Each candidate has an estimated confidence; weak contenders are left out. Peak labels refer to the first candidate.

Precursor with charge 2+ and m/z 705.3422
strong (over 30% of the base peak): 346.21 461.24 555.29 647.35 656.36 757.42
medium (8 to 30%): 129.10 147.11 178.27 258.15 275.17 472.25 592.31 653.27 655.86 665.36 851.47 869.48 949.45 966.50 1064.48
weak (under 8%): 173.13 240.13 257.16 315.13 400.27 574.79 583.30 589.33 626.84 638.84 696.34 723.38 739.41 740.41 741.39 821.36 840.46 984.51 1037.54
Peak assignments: no assignments
Interpretation: no confident match
Precursor neutral mass: 1408.670 Da

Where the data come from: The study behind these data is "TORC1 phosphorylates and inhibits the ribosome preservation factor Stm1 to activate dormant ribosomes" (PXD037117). Species in the dataset: Saccharomyces cerevisiae and Homo sapiens. Sample details: extract: phosphopeptides (Fe(III)-IMAC enrichment). MS/MS acquired on Orbitrap Fusion Lumos.